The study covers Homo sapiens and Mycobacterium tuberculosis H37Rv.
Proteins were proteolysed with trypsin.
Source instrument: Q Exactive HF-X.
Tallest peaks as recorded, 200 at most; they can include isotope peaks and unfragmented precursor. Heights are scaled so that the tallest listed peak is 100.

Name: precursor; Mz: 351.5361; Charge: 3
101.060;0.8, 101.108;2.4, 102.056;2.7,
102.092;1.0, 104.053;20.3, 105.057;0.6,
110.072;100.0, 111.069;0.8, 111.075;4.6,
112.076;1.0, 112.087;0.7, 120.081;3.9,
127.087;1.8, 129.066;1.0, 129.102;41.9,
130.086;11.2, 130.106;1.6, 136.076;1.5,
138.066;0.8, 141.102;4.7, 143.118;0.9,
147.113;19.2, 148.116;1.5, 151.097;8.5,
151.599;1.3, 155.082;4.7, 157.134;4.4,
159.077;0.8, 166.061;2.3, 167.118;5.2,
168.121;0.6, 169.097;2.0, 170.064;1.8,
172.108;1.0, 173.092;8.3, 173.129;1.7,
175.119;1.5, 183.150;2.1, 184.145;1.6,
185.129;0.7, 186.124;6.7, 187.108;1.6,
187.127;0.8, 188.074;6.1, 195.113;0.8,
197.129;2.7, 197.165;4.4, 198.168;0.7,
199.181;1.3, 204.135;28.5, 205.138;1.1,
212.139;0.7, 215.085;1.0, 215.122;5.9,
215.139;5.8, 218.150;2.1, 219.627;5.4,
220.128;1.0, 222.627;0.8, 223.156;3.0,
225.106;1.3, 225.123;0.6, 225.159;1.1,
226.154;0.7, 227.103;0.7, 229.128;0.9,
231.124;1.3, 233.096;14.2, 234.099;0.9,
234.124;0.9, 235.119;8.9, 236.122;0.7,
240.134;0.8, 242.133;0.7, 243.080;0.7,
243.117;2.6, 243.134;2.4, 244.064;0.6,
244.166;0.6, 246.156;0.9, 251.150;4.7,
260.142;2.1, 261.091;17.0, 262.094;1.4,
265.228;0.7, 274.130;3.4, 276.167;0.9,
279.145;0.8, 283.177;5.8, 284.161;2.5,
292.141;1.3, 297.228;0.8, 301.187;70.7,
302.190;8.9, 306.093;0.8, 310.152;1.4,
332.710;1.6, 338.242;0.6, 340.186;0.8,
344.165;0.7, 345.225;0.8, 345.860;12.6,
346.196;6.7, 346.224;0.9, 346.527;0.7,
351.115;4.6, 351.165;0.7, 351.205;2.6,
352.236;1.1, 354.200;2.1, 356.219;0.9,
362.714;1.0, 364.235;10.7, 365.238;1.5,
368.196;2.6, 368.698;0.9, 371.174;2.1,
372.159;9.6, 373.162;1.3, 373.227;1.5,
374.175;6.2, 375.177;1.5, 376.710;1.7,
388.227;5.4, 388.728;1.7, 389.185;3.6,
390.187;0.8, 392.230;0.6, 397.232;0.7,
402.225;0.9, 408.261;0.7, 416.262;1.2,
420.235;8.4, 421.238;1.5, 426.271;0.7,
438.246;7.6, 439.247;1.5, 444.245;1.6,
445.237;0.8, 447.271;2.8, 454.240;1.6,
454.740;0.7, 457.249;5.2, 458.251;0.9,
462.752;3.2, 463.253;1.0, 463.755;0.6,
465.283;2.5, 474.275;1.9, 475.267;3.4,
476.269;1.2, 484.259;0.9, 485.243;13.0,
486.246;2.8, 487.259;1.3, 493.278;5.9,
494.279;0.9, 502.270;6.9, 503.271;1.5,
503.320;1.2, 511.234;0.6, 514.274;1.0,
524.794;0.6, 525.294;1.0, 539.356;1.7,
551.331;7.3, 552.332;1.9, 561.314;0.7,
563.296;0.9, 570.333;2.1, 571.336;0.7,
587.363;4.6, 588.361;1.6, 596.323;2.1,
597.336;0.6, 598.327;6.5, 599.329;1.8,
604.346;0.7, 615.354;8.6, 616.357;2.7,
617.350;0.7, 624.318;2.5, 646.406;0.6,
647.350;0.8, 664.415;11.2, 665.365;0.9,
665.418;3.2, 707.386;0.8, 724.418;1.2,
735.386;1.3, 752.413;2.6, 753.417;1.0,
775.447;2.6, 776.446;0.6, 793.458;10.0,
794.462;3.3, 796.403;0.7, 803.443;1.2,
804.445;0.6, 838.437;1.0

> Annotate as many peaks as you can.
y1 +K: 147.113
y2 +G: 204.135
y3 +P: 301.187
y3(2+): 151.097
y4 +H: 438.246
y4(2+): 219.627
y5 +L: 551.331
y5(2+): 276.167
y6 +I: 664.415
y6(2+): 332.710
y7 +E: 793.458
y7(2+): 397.232
y8(2+) +M: 462.752
b2 +KM: 260.142
b3 +E: 389.185
b4 +I: 502.270
b5 +L: 615.354
b6 +H: 752.413
b6(2+): 376.710
y1-H2O: 129.102
y1-NH3: 130.086
y2-H2O: 186.124
y2-NH3: 187.108
y3-H2O: 283.177
y3-NH3: 284.161
y4-H2O: 420.235
y7-H2O: 775.447
y7-H2O(2+): 388.227
y8-NH3(2+): 454.240
b2-H2O: 242.133
b2-NH3: 243.117
b3-H2O: 371.174
b3-NH3: 372.159
b4-H2O: 484.259
b4-NH3: 485.243
b5-NH3: 598.327
b6-NH3: 735.386
b6-NH3(2+): 368.196
b8-NH3(2+): 445.237
a1: 101.108
a4: 474.275
a5: 587.363
a6: 724.418
prec-NH3(3+): 345.860
PG-CO internal: 127.087
PG internal: 155.082
EI-CO internal: 215.139
LH-CO internal: 223.156
EI-H2O internal: 225.123
ME-CO internal: 233.096
HP internal: 235.119
ME-H2O internal: 243.080
EI internal: 243.134
LH internal: 251.150
ME internal: 261.091
HPG internal: 292.141
EIL internal: 356.219
ILH internal: 364.235
MEI internal: 374.175
MEIL internal: 487.259
EILH internal: 493.278
immonium E: 102.056
immonium M: 104.053
immonium H: 110.072
immonium M+i: 105.057
immonium H+i: 111.075
y1-H2O+i: 130.106
y1+i: 148.116
y3(2+)+i: 151.599
y2-H2O+i: 187.127
y2+i: 205.138
y4(2+)+i: 220.128
ME-CO internal+i: 234.099
HP internal+i: 236.122
ME internal+i: 262.094
y3+i: 302.190
prec-NH3(3+)+i: 346.196
prec-NH3(3+)+2i: 346.527
ILH internal+i: 365.238
b6-NH3(2+)+i: 368.698
b3-NH3+i: 373.162
MEI internal+i: 375.177
y7-H2O(2+)+i: 388.728
b3+i: 390.187
y4-H2O+i: 421.238
y4+i: 439.247
y8-NH3(2+)+i: 454.740
y8(2+)+i: 463.253
y8(2+)+2i: 463.755
b4-NH3+i: 486.246
EILH internal+i: 494.279
b4+i: 503.271
y5+i: 552.332
a5+i: 588.361
b5-NH3+i: 599.329
b5+i: 616.357
y6+i: 665.418
b6+i: 753.417
y7-H2O+i: 776.446
y7+i: 794.462

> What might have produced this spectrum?
KMEILHPGK
Conf.: 99%
Next best: none

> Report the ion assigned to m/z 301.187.
Ion y3 is the peak at m/z 301.187: the last 3 residues (PGK), charge 1+.

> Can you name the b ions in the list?
b2, b3, b4, b5 and b6.